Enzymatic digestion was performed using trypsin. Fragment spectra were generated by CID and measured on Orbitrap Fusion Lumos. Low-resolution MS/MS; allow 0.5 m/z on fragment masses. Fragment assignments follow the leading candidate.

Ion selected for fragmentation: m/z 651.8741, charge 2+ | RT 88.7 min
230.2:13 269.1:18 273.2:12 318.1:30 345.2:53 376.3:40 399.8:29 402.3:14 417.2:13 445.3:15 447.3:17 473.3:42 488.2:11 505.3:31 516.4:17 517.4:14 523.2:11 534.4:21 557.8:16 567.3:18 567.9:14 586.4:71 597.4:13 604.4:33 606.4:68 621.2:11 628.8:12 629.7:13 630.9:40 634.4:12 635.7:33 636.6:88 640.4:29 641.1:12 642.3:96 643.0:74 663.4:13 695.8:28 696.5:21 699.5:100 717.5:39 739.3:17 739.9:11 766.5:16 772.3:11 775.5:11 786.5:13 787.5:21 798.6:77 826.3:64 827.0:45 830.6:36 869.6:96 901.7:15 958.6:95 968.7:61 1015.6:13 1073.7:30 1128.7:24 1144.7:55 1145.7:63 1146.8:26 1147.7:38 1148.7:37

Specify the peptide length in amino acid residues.
A total of 10 residues.

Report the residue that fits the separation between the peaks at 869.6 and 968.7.
The spacing of 99.1 matches valine (V), whose residue mass is 99.1.

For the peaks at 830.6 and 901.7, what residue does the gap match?
Subtraction gives 71.1, which matches the residue mass of alanine (A) (71.0).

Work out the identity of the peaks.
{"b1": 345.2, "b2": 402.3, "y3-NH3": 417.2, "a3": 445.3, "b3": 473.3, "y4-NH3": 488.2, "y4": 505.3, "b4": 586.4, "y5": 604.4, "parent-H2O^2": 643.0, "b5": 699.5, "y6": 717.5, "b6": 798.6, "y7": 830.6, "b7": 869.6, "y8": 901.7, "y9": 958.6, "b8": 968.7, "b9": 1128.7}

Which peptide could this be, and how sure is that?
(tmt)-DGALLVAVC(cam)R
Certainty: 99%

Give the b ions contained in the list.
b1, b2, b3, b4, b5, b6, b7, b8 and b9.

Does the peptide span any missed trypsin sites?
None present.